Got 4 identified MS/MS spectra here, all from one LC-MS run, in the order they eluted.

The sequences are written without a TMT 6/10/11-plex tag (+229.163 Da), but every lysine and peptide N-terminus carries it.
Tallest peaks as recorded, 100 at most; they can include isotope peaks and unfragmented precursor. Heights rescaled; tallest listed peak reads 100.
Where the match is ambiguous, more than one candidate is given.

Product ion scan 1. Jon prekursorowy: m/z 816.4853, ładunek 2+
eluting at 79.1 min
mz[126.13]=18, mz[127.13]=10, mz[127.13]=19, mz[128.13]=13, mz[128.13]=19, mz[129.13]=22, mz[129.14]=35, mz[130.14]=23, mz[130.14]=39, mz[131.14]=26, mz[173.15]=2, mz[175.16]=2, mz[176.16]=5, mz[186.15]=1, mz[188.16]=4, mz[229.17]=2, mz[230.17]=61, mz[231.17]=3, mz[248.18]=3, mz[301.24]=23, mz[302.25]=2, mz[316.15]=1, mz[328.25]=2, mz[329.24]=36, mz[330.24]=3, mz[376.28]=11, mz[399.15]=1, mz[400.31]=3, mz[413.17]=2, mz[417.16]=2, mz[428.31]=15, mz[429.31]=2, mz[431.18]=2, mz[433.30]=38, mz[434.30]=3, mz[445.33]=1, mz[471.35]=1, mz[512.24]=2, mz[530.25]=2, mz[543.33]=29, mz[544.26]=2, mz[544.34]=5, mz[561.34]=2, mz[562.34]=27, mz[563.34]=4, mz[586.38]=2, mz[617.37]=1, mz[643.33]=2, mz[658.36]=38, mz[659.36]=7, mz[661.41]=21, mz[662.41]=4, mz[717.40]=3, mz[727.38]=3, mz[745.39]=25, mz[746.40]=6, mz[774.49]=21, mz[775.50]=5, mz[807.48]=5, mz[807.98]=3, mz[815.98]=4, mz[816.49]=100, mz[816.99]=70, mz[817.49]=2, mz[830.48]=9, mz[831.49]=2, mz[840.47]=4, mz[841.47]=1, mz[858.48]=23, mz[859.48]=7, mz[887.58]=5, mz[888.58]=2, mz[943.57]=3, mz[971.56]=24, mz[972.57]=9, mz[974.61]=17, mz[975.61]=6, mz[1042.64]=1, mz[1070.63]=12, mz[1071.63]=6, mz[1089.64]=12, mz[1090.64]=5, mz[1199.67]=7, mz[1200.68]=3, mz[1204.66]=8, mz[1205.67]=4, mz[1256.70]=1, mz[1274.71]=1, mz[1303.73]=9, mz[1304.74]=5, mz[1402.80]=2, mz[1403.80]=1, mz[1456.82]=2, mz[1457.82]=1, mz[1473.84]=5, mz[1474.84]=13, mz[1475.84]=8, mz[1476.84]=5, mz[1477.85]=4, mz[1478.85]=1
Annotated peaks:
- tag reporter, 126.13
- tag reporter, 127.13
- tag reporter, 127.13
- tag reporter, 128.13
- tag reporter, 128.13
- tag reporter, 129.13
- tag reporter, 129.14
- tag reporter, 130.14
- tag reporter, 130.14
- tag reporter, 131.14
- whole tag, 230.17
- whole tag isotope, 231.17
- a1, 301.24
- a1 isotope, 302.25
- int DSI, 316.15
- b1, 329.24
- b1 isotope, 330.24
- y1, 376.28
- a2, 400.31
- int VDDS, 417.16
- b2, 428.31
- b2 isotope, 429.31
- int DDSI, 431.18
- y2, 433.30
- y2 isotope, 434.30
- b3, 543.33
- b3 isotope, 544.34
- y3, 562.34
- y3 isotope, 563.34
- b4, 658.36
- b4 isotope, 659.36
- y4, 661.41
- y4 isotope, 662.41
- a5, 717.40
- b5-H2O, 727.38
- b5, 745.39
- b5 isotope, 746.40
- y5, 774.49
- y5 isotope, 775.50
- p-H2O++, 807.48
- p-H2O++ isotope, 807.98
- p++, 816.49
- p++ isotope, 816.99
- p++ 2nd isotope, 817.49
- a6, 830.48
- a6 isotope, 831.49
- b6-H2O, 840.47
- b6-H2O isotope, 841.47
- b6, 858.48
- b6 isotope, 859.48
- y6, 887.58
- y6 isotope, 888.58
- a7, 943.57
- b7, 971.56
- b7 isotope, 972.57
- y7, 974.61
- y7 isotope, 975.61
- a8, 1042.64
- b8, 1070.63
- b8 isotope, 1071.63
- y8, 1089.64
- y8 isotope, 1090.64
- b9, 1199.67
- b9 isotope, 1200.68
- y9, 1204.66
- y9 isotope, 1205.67
- b10, 1256.70
- y10, 1303.73
- y10 isotope, 1304.74
Best hit: VVDDSILVEGK (firm)

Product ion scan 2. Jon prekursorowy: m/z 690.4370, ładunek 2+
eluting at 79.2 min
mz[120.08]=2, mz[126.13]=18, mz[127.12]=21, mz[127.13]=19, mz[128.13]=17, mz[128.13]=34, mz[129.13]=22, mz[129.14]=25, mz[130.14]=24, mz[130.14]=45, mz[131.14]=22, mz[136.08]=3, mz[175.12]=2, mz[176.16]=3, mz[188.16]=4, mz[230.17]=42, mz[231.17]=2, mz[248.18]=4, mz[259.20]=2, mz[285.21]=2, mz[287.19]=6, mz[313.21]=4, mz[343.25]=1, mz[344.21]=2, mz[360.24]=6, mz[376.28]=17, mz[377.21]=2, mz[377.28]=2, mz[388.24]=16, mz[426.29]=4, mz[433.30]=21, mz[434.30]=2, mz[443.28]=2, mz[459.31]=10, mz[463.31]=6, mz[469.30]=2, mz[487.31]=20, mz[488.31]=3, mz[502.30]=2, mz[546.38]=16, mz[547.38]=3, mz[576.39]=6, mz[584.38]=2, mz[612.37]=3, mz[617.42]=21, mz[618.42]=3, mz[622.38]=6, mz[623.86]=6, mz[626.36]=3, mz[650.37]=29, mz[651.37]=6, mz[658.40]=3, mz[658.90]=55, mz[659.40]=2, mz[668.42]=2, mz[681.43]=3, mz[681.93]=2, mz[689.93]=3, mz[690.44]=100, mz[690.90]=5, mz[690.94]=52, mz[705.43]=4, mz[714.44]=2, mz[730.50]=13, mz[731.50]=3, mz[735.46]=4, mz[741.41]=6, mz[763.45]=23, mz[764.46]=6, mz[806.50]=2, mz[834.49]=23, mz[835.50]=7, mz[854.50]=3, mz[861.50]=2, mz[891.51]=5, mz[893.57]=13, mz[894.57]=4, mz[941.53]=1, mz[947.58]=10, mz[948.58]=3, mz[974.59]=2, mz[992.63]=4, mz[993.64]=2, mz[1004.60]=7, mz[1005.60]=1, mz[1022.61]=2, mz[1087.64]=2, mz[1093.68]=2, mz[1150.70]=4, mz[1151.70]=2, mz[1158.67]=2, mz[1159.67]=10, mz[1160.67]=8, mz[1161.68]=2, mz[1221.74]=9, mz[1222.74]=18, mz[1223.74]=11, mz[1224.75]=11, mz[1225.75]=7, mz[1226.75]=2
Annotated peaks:
- tag reporter, 126.13
- tag reporter, 127.12
- tag reporter, 127.13
- tag reporter, 128.13
- tag reporter, 128.13
- tag reporter, 129.13
- tag reporter, 129.14
- tag reporter, 130.14
- tag reporter, 130.14
- tag reporter, 131.14
- immonium Y, 136.08
- whole tag, 230.17
- whole tag isotope, 231.17
- a1, 259.20
- b1, 287.19
- a2, 360.24
- y1, 376.28
- y1 isotope, 377.28
- b2, 388.24
- y2, 433.30
- y2 isotope, 434.30
- a3, 459.31
- b3-H2O, 469.30
- b3, 487.31
- b3 isotope, 488.31
- y3, 546.38
- y3 isotope, 547.38
- y4, 617.42
- y4 isotope, 618.42
- a4, 622.38
- b4, 650.37
- b4 isotope, 651.37
- p-H2O++, 681.43
- p-H2O++ isotope, 681.93
- p++, 690.44
- p++ isotope, 690.94
- y5, 730.50
- y5 isotope, 731.50
- a5, 735.46
- b5, 763.45
- b5 isotope, 764.46
- a6, 806.50
- b6, 834.49
- b6 isotope, 835.50
- y6, 893.57
- y6 isotope, 894.57
- b7, 947.58
- b7 isotope, 948.58
- y7, 992.63
- y7 isotope, 993.64
- b8, 1004.60
- b8 isotope, 1005.60
- y8, 1093.68
Best hit: GTVYLALGK (firm)

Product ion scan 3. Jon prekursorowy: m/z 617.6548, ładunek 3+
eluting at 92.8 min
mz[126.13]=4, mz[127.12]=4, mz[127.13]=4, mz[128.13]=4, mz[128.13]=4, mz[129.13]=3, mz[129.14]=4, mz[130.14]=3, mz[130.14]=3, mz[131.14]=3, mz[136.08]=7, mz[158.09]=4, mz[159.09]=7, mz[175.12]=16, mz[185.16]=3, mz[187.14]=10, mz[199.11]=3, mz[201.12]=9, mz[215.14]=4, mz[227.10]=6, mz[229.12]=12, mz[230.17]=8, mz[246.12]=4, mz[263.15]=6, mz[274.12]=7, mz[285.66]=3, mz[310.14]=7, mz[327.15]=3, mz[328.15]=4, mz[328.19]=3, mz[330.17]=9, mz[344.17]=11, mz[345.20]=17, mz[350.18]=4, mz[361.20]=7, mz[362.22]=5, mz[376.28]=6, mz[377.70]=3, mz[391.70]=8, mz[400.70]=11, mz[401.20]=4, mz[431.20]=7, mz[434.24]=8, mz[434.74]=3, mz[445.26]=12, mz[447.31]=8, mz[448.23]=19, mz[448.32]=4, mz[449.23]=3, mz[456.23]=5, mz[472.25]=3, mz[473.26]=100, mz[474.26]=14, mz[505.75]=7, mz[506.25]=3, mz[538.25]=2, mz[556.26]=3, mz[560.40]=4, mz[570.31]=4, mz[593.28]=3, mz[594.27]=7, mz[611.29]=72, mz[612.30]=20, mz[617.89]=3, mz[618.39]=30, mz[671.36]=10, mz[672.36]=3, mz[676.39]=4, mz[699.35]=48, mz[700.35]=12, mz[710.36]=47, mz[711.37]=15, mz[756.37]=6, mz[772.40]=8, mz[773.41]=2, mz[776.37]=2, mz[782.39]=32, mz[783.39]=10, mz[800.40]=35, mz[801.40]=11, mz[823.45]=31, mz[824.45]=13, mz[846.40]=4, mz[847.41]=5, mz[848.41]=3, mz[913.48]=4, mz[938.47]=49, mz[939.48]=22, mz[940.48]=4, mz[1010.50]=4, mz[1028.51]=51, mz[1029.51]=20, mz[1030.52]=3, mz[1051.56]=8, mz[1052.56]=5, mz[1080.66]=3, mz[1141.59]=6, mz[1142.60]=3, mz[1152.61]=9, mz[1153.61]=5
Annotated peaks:
- tag reporter, 126.13
- tag reporter, 127.12
- tag reporter, 127.13
- tag reporter, 128.13
- tag reporter, 128.13
- tag reporter, 129.13
- tag reporter, 129.14
- tag reporter, 130.14
- tag reporter, 130.14
- tag reporter, 131.14
- immonium Y, 136.08
- y1-NH3, 158.09
- immonium W, 159.09
- y1, 175.12
- int TI-CO, 187.14
- int PE-CO, 199.11
- int ID-CO, 201.12
- int TI, 215.14
- int PE, 227.10
- int ID, 229.12
- whole tag, 230.17
- int SW-CO, 246.12
- int SW, 274.12
- int PET-H2O, 310.14
- int PET, 328.15
- int DLV, 328.19
- int TID, 330.17
- y2-NH3, 344.17
- b1, 345.20
- y2, 361.20
- y3-NH3, 431.20
- a2, 445.26
- y3, 448.23
- y3 isotope, 449.23
- b2-NH3, 456.23
- b2, 473.26
- b2 isotope, 474.26
- int PETID, 556.26
- b3, 570.31
- y4-H2O, 593.28
- y4-NH3, 594.27
- y4, 611.29
- y4 isotope, 612.30
- a4, 671.36
- a4 isotope, 672.36
- b4, 699.35
- b4 isotope, 700.35
- y5, 710.36
- y5 isotope, 711.37
- a5, 772.40
- a5 isotope, 773.41
- b5-H2O, 782.39
- b5-H2O isotope, 783.39
- b5, 800.40
- b5 isotope, 801.40
- y6, 823.45
- y6 isotope, 824.45
- b6, 913.48
- y7, 938.47
- y7 isotope, 939.48
- y7 2nd isotope, 940.48
- b7-H2O, 1010.50
- b7, 1028.51
- b7 isotope, 1029.51
- b7 2nd isotope, 1030.52
- y8, 1051.56
- y8 isotope, 1052.56
- b8, 1141.59
- b8 isotope, 1142.60
- y9, 1152.61
- y9 isotope, 1153.61
Best hit: DQPETIDLVYSWR (firm)

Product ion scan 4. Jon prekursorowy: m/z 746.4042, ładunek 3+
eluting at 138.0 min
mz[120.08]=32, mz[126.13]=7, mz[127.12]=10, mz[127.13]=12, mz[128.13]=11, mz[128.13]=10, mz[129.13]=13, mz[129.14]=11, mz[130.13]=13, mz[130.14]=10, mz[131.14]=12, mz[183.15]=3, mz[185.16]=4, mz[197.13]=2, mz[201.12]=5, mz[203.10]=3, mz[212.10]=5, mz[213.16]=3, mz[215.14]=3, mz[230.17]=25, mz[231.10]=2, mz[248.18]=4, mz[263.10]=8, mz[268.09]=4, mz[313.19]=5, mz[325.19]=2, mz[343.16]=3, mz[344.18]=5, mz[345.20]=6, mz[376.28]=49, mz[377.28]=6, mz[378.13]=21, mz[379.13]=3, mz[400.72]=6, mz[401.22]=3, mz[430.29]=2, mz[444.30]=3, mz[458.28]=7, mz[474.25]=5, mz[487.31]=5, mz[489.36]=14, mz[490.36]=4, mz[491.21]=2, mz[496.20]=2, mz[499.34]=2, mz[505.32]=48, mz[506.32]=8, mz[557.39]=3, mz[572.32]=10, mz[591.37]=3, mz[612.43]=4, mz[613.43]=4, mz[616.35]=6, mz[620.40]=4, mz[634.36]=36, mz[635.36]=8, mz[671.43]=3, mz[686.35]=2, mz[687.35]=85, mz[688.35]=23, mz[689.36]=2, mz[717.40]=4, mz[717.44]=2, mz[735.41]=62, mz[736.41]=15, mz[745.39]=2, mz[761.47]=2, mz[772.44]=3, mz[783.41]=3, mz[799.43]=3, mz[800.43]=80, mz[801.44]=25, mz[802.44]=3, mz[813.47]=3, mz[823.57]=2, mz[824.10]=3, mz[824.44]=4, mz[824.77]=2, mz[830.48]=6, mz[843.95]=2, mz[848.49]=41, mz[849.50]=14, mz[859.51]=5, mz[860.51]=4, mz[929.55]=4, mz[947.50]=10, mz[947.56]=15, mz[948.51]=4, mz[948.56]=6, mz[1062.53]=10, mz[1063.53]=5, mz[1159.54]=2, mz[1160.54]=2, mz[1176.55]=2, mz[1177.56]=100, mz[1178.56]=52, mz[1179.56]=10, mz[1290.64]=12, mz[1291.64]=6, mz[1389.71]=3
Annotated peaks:
- immonium F, 120.08
- tag reporter, 126.13
- tag reporter, 127.12
- tag reporter, 127.13
- tag reporter, 128.13
- tag reporter, 128.13
- tag reporter, 129.13
- tag reporter, 129.14
- tag reporter, 130.13
- tag reporter, 130.14
- tag reporter, 131.14
- int IV-CO, 185.16
- int LT-H2O, 197.13
- int TE-CO, 203.10
- int IV, 213.16
- int LT, 215.14
- whole tag, 230.17
- int TE, 231.10
- int FD, 263.10
- int IND, 343.16
- int LTE, 344.18
- b1, 345.20
- y1, 376.28
- y1 isotope, 377.28
- int FDD, 378.13
- int FDD isotope, 379.13
- a2, 430.29
- b2, 458.28
- y2-H2O, 487.31
- int DLFD, 491.21
- y2, 505.32
- y2 isotope, 506.32
- b3, 572.32
- y3-H2O, 616.35
- y3, 634.36
- y3 isotope, 635.36
- b4, 687.35
- b4 isotope, 688.35
- b4 2nd isotope, 689.36
- y4-H2O, 717.40
- y4, 735.41
- y4 isotope, 736.41
- a5, 772.44
- b5-NH3, 783.41
- b5, 800.43
- b5 isotope, 801.44
- b5 2nd isotope, 802.44
- y5-H2O, 830.48
- y5, 848.49
- y5 isotope, 849.50
- y6-H2O, 929.55
- b6, 947.50
- y6, 947.56
- b6 isotope, 948.51
- y6 isotope, 948.56
- b7, 1062.53
- b7 isotope, 1063.53
- b8-H2O, 1159.54
- b8-NH3, 1160.54
- b8, 1177.56
- b8 isotope, 1178.56
- b8 2nd isotope, 1179.56
- b9, 1290.64
- b9 isotope, 1291.64
- b10, 1389.71
Best hit: DINDLFDDIVLTEEK (firm)

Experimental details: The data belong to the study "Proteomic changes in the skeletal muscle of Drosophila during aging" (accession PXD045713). This one is from Drosophila melanogaster. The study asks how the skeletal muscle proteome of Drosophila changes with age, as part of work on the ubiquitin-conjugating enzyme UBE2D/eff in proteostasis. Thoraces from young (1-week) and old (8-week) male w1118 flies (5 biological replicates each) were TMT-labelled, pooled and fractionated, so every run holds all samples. Conditions of this sample: run type: fraction series; strain: w1118; material: thorax (skeletal muscle), male; mixed conditions: age 1 week and 8 weeks; fraction: 12. The proteins had been digested by trypsin. Spectra from Orbitrap Fusion, fragmentation method HCD.